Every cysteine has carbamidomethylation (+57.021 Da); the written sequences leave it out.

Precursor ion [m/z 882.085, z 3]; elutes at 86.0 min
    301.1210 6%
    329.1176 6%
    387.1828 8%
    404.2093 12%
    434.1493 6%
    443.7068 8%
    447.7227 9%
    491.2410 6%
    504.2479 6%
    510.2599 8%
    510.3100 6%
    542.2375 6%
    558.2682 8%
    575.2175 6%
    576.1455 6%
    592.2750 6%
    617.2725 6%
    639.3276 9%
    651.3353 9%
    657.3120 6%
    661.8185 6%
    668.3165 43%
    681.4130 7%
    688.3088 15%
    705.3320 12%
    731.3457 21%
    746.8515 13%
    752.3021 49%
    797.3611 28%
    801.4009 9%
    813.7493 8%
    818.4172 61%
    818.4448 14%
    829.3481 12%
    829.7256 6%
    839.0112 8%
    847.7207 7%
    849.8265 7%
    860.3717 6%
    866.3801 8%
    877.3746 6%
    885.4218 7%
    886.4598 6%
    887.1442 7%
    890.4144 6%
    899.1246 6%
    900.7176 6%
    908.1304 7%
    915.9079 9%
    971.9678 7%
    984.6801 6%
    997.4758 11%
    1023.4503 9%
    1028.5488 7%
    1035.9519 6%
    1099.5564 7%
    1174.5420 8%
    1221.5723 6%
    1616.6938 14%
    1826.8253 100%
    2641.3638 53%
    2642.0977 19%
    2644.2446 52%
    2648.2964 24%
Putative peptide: AIFANGMIPIICCGESLETYEAGK [0.90]
Modifications: only the fixed ones; Formula: C115H182N28O37S3; Calculated mass: 2643.2383 Da; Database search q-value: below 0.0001; Residues the ladder does not order: A1-M7, P9-I10, G14-E15, S16-L17, T19-Y20, E21-K24
Fragment ions: y4-NH3 at 387.1828 | y4 at 404.2093 | internal ICC at 434.1493 | y11++ at 592.2750 | y6 at 668.3165 | b7-NH3 at 688.3088 | b7 at 705.3320 | y13++ at 752.3021 | y7 at 797.3611 | b8-NH3 at 801.4009 | b8 at 818.4172 | y9 at 997.4758 | b10 at 1028.5488 | y14 at 1616.6938 | y16 at 1826.8253

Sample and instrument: The enzyme used for digestion was trypsin.